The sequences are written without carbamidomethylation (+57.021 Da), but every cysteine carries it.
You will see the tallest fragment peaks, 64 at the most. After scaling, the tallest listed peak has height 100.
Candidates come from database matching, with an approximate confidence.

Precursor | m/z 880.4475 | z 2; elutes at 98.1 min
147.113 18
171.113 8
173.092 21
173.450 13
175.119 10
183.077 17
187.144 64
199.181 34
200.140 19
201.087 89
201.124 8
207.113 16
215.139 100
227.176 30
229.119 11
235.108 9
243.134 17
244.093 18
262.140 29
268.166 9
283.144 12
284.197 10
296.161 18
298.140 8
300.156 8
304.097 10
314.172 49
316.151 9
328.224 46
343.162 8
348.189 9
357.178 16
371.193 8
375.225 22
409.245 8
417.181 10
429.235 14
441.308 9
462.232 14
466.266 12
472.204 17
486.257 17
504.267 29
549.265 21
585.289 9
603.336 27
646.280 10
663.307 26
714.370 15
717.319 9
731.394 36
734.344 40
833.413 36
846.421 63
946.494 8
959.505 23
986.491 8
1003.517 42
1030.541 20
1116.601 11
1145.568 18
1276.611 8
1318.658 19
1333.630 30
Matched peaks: 147.113: y1; 171.113: internal LG; 173.092: a2; 183.077: b2-H2O; 199.181: internal LL-CO; 201.087: b2; 201.124: internal LN[+0.9840]-CO; 215.139: internal EI-CO; 227.176: internal LL; 229.119: internal LN[+0.9840]; 243.134: internal EI; 244.093: internal N[+0.9840]Q; 262.140: y2; 284.197: internal LLG; 296.161: b3-H2O; 300.156: internal DAL; 304.097: internal GMD; 314.172: b3; 343.162: internal N[+0.9840]QV; 357.178: internal LN[+0.9840]Q; 375.225: y3; 409.245: b4-H2O; 417.181: internal LGMD; 466.266: b5-H2O; 472.204: internal N[+0.9840]QVE; 486.257: y4-H2O; 504.267: y4; 603.336: y5; 714.370: y6-NH3; 731.394: y6; 846.421: y7; 959.505: y8; 1030.541: y9; 1145.568: y10; 1276.611: y11; 1333.630: y12
Top candidate: EALLGMDALN[+0.9840]QVEIDK
Confidence in the match: confident, 99%
Other candidates: none close
Mods: deamidation on N10
Formula: C75H126N18O28S
Error: +5.4 ppm
Share of listed intensity explained: 63%
Bond coverage: 14 of 15

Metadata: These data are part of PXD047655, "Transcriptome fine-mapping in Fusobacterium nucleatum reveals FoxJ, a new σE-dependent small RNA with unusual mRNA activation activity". The sample is from Fusobacterium nucleatum subsp. nucleatum ATCC 23726. Conditions of this sample: strain: ATCC 23726; material: cells; genome: NZ_CP028109.1. Proteolytic enzyme: trypsin. Spectra were recorded on Orbitrap Fusion using HCD fragmentation.